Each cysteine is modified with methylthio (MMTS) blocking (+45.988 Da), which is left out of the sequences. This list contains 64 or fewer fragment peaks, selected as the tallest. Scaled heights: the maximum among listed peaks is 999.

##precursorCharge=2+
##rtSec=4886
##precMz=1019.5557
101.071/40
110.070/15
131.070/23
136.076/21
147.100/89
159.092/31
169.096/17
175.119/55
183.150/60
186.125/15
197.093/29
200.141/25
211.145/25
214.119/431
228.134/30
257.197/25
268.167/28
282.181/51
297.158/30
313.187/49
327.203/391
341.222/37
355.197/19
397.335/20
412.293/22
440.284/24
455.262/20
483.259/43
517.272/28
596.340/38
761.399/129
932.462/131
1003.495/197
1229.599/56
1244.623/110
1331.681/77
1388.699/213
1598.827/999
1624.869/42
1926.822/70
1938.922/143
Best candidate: VNILPLGSGAIAGNPFNIDR, high
Molecular formula: C91H148N26O27 | Precursor error: -1.9 ppm | Share of listed intensity explained: 80% | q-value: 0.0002 | Measured neutral mass: 2037.097 Da
Ion assignments: y1 = 175.119; int(LP-CO) = 183.150; a2 = 186.125; b2-NH3 = 197.093; int(NI-CO) = 200.141; int(LP) = 211.145; b2 = 214.119; int(NI) = 228.134; int(PLG) = 268.167; int(GAIA) = 313.187; b3 = 327.203; int(PLGS) = 355.197; a4 = 412.293; b4 = 440.284; int(PLGSGA) = 483.259; y4 = 517.272; y6 = 761.399; y8 = 932.462; y9 = 1003.495; y12 = 1244.623; y13 = 1331.681; y14 = 1388.699; y16 = 1598.827

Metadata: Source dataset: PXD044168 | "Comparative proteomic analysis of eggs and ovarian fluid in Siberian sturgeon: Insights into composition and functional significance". The sample under study is from Acipenser baerii. Proteins were digested with trypsin. Acquisition was done on Orbitrap Exploris 480.